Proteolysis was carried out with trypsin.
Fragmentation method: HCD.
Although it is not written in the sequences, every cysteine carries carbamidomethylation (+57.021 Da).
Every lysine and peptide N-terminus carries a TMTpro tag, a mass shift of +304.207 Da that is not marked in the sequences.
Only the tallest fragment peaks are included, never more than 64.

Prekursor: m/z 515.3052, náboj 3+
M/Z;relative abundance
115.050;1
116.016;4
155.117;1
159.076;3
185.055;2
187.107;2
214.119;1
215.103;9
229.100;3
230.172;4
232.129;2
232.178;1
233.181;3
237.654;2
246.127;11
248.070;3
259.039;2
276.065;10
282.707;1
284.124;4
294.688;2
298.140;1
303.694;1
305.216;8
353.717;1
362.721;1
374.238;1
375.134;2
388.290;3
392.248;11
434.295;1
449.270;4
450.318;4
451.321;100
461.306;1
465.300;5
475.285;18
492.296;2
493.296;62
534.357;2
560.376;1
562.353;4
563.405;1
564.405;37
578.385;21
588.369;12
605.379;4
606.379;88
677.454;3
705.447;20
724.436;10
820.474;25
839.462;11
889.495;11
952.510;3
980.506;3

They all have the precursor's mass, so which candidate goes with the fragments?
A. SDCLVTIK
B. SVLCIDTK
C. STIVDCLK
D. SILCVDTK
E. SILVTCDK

C, STIVDCLK.

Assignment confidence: firm
Peak annotations: internal VD-CO = 187.107 | internal VD = 215.103 | internal DC-CO = 248.070 | internal DC = 276.065 | y2++ = 282.707 | cleaved tag = 305.216 | y3++ = 362.721 | internal VDC = 375.134 | b1 = 392.248 | y1-NH3 = 434.295 | y1 = 451.321 | a2 = 465.300 | b2-H2O = 475.285 | b2 = 493.296 | y2 = 564.405 | a3 = 578.385 | b3-H2O = 588.369 | b3 = 606.379 | a4 = 677.454 | b4 = 705.447 | y3 = 724.436 | b5 = 820.474 | y4 = 839.462 | a6 = 952.510 | b6 = 980.506